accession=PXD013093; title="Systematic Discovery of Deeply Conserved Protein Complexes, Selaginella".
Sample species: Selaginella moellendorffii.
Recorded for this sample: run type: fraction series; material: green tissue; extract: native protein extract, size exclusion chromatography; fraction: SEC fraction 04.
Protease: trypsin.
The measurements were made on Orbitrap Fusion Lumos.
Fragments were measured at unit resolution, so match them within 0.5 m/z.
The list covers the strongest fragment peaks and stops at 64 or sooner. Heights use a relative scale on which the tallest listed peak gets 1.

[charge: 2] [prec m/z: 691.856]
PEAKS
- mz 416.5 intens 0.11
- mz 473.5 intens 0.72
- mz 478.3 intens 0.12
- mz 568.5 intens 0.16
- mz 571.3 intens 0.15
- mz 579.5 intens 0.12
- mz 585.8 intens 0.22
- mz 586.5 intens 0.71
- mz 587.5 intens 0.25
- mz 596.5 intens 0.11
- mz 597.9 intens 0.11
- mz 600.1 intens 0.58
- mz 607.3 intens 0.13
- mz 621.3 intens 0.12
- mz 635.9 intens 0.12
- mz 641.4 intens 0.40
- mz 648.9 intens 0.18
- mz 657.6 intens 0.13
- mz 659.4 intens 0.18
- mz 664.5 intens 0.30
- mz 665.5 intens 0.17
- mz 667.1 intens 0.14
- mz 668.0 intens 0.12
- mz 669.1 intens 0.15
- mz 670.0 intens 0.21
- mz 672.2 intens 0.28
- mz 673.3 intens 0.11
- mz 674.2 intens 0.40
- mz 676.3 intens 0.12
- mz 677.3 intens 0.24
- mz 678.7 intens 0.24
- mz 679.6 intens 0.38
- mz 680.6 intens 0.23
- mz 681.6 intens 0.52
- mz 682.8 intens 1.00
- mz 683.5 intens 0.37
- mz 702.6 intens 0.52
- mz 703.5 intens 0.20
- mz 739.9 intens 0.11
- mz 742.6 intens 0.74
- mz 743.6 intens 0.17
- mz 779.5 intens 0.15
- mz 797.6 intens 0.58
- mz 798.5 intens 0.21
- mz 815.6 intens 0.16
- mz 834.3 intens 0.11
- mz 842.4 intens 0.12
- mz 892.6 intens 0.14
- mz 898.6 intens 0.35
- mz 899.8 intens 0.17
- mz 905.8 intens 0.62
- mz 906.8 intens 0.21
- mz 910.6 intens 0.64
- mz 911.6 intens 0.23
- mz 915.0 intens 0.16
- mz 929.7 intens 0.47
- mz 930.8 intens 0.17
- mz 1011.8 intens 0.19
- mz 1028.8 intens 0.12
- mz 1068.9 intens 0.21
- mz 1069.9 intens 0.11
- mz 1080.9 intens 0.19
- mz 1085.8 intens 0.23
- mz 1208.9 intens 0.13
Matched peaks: 416.5: y(3) | 473.5: y(4) | 478.3: b(5) | 568.5: y(5)-H2O | 586.5: y(5) | 587.5: y(5) M+1 | 641.4: b(6) | 682.8: precursor-H2O++ | 742.6: y(7) | 743.6: y(7) M+1 | 779.5: b(8)-H2O | 797.6: b(8) | 798.5: b(8) M+1 | 892.6: b(9)-H2O | 905.8: y(8) | 906.8: y(8) M+1 | 910.6: b(9) | 911.6: b(9) M+1 | 1068.9: y(9) | 1069.9: y(9) M+1
Possible identities:
1. AAGDYYGVLGIQR (prob. 99%)
Monoisotopic mass: 1381.6990 Da | Intensity explained: 44% | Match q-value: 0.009 | Protein: Uncharacterized protein (SELMODRAFT_167519, D8R2X3) | Protein positions: 53-65 | Precursor neutral mass: 1381.697 Da | Order not shown by the fragments: A1-D4, G7-V8, I11-R13